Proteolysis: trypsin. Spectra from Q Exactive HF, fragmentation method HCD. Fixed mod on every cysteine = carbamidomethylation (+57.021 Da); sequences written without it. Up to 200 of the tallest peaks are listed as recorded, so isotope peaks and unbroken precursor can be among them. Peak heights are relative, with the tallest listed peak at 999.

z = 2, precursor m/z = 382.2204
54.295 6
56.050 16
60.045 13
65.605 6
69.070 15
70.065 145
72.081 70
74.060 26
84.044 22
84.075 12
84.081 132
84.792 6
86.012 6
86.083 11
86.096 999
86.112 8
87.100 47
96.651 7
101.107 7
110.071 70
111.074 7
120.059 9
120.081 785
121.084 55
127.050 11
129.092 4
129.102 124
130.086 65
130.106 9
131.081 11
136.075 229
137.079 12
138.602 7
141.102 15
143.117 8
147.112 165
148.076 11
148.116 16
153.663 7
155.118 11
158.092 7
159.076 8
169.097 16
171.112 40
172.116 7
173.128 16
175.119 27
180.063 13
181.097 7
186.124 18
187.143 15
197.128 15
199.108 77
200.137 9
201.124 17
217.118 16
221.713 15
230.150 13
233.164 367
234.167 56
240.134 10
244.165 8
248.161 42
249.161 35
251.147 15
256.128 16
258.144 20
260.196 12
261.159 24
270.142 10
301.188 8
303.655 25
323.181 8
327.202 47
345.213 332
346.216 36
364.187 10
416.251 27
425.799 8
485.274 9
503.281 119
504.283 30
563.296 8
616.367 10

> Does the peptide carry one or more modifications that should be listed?
No, nothing to report.

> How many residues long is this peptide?
A total of 7 residues.

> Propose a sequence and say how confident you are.
FISAPTK, probability 0.99

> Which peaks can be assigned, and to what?
86.096 -> imm. L/I, 120.081 -> imm. F, 233.164 -> a2+, 345.213 -> y3+, 147.112 -> y1+, 70.065 -> imm. P, 84.081 -> imm. K-NH3, 129.102 -> y1-H2O+, 503.281 -> y5+, 199.108 -> int(PT), 130.086 -> y1-NH3+, 234.167 -> a2+ 13C, 121.084 -> imm. F 13C, 87.100 -> imm. L/I 13C, 327.202 -> y3-H2O+, 248.161 -> y2+, 171.112 -> int(PT-CO), 346.216 -> y3+ 13C, 504.283 -> y5+ 13C, 416.251 -> y4+, 74.060 -> imm. T, 261.159 -> b2+, 201.124 -> int(IS), 173.128 -> int(IS-CO), 256.128 -> int(SAP), 148.116 -> y1+ 13C, 169.097 -> int(AP), 141.102 -> int(AP-CO), 230.150 -> y2-H2O+, 60.045 -> imm. S, 131.081 -> int(SA-CO), 616.367 -> y6+, 270.142 -> int(APT), 485.274 -> y5-H2O+, 130.106 -> y1-H2O+ 13C, 159.076 -> int(SA), 101.107 -> imm. K, 172.116 -> int(PT-CO) 13C, 181.097 -> int(PT-H2O)

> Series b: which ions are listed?
b2.